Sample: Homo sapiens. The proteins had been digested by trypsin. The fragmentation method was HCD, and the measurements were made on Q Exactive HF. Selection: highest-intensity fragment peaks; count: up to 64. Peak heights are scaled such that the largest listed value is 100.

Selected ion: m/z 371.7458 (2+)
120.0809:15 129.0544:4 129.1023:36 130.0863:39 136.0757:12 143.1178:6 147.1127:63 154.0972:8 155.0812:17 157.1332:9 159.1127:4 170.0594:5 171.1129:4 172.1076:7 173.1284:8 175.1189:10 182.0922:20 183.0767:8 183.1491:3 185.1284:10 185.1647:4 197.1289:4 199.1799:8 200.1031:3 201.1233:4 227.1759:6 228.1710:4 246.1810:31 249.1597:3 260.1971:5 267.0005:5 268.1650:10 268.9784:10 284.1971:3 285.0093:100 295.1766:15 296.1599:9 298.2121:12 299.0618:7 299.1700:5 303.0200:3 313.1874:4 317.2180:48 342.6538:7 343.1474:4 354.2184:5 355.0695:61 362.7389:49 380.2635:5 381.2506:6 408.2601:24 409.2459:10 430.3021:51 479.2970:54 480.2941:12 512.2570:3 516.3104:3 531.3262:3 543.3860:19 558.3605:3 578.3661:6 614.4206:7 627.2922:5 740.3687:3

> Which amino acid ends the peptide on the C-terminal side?
Lysine, i.e. K.

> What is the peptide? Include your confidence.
{"QAILAVK": "probable"}

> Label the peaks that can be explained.
129.1023 → y1-H2O
130.0863 → y1-NH3
143.1178 → internal-AV-CO
147.1127 → y1
157.1332 → internal-AI-CO
171.1129 → internal-AV
172.1076 → a2
182.0922 → b2-H2O
183.0767 → b2-NH3
185.1284 → internal-AI
199.1799 → internal-IL-CO
200.1031 → b2
227.1759 → internal-IL
228.1710 → y2-H2O
246.1810 → y2
284.1971 → internal-LAV
295.1766 → b3-H2O
296.1599 → b3-NH3
298.2121 → internal-AIL
313.1874 → b3
317.2180 → y3
362.7389 → prec-H2O^2
408.2601 → b4-H2O
409.2459 → b4-NH3
430.3021 → y4
479.2970 → b5-H2O
543.3860 → y5
578.3661 → b6-H2O
614.4206 → y6

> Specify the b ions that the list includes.
b2 and b3.

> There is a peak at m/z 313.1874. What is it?
You are looking at b3 at m/z 313.1874, which corresponds to the first 3 residues (QAI), charge 1+.